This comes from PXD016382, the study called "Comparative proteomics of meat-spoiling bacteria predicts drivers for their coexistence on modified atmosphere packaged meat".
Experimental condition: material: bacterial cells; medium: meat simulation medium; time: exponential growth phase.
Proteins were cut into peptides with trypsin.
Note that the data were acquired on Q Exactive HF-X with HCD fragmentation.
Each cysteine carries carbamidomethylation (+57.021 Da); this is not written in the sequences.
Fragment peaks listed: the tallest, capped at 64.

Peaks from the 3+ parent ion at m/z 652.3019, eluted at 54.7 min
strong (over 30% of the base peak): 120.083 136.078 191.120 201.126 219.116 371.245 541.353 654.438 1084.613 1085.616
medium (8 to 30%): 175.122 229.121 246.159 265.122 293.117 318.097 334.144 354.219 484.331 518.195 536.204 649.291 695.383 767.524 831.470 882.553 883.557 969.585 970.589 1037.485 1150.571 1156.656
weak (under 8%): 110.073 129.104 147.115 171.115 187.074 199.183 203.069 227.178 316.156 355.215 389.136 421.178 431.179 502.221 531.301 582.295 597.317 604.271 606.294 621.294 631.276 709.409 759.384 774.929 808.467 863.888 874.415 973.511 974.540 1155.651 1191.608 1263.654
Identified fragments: 110.073 is Imm-H, 136.078 is Imm-Y, 147.115 is y1, 201.126 is a2, 229.121 is b2, 316.156 is a3, 606.294 is y5, 863.888 is y14^2+
Peptide call: DLDGYHWEVAYADSWK
ID confidence: 0.60
Precursor neutral mass: 1953.884 Da